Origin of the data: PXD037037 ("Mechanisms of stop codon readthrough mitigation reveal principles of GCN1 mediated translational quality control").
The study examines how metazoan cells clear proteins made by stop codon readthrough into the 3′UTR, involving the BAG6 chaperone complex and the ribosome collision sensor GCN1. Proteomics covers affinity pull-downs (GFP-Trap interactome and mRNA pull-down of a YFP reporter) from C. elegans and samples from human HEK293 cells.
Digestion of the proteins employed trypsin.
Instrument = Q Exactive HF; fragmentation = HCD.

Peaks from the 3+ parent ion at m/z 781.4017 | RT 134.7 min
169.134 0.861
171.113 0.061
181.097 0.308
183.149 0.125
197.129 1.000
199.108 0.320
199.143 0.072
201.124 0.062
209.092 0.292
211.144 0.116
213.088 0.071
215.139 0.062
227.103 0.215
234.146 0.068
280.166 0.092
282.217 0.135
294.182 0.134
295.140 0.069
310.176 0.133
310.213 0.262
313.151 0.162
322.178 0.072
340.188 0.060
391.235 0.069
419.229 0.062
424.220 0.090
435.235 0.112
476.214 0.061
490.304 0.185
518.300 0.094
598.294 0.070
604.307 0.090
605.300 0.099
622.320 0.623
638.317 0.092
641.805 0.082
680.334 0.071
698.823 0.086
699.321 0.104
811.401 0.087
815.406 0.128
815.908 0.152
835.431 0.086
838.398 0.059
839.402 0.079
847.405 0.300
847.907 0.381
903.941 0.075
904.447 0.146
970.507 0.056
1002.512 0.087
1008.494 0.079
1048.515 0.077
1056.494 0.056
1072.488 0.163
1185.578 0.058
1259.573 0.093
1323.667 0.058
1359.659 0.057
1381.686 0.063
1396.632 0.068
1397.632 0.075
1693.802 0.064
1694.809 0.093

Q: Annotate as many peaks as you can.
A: y2 +YK 310.176, y3 +N 424.220, y5 +PT 622.320, y8 +GGV 835.431, y11 +YNM(ox) 1259.573, y12 +H 1396.632, y12 2+ 698.823, y15 +PTV 1693.802, y15 2+ 847.405, y16 2+ +I 903.941, b2 +EP 227.103, b3 +I 340.188, b15 2+ 811.401, y5-H2O 604.307, y15-CH4SO 2+ 815.406, y15-H2O 2+ 838.398, b2-H2O 209.092, b3-H2O 322.178, b4-H2O 419.229, b5-H2O 518.300, b19-NH3 2+ 1008.494, a2 199.108, int PTN-H2O 295.140, int IPV 310.213, int PTN 313.151, int PTVH 435.235, int PTNY 476.214, int PTVHY 598.294, y12 2+ isotope 699.321, y15-CH4SO 2+ isotope 815.908, y15 2+ isotope 847.907, y16 2+ isotope 904.447, y12 isotope 1397.632, y15 isotope 1694.809

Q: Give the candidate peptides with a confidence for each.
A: EPIPVIPTVHYNM(ox)GGVPTNYK, 99%

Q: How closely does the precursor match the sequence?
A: The error is +2.4 ppm relative to the theoretical m/z of 781.3998.

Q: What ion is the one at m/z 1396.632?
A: m/z 1396.632 is y12: the last 12 residues (HYNMGGVPTNYK), charge 1+.

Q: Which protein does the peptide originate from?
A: Succinate dehydrogenase [ubiquinone] flavoprotein subunit, mitochondrial (sdha-1, Q09508, Caenorhabditis elegans), residues 379 to 399; number of other genes with the same peptide: 1.